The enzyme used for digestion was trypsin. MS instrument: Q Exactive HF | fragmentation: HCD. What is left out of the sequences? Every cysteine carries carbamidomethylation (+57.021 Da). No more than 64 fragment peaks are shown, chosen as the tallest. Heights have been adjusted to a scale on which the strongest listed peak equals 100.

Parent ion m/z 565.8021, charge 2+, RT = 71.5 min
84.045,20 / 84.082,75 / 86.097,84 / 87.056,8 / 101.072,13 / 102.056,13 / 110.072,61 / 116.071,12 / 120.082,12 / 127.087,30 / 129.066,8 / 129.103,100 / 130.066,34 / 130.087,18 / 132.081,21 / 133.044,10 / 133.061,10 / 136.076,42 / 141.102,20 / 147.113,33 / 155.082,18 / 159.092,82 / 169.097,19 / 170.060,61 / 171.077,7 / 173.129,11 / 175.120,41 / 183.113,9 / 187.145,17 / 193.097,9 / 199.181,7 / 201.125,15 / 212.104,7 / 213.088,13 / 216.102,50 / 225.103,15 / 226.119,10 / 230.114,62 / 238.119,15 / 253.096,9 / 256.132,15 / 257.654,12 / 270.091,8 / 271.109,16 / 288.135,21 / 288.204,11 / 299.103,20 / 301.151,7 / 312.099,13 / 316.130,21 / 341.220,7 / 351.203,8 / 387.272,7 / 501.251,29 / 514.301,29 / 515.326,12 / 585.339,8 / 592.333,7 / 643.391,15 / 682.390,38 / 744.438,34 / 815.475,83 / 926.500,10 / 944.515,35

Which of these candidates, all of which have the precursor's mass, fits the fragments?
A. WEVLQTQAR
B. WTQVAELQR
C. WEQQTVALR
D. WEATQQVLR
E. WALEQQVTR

D: WEATQQVLR.

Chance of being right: 0.99
Fragment assignments:
m/z 84.045: Imm-E-H2O
m/z 86.097: Imm-L/I
m/z 101.072: Imm-Q
m/z 102.056: Imm-E
m/z 159.092: Imm-W
m/z 175.120: y1
m/z 288.135: a2
m/z 288.204: y2
m/z 301.151: internal ATQ
m/z 316.130: b2
m/z 341.220: internal QVL
m/z 387.272: y3
m/z 515.326: y4
m/z 643.391: y5
m/z 744.438: y6
m/z 815.475: y7
m/z 926.500: y8-H2O
m/z 944.515: y8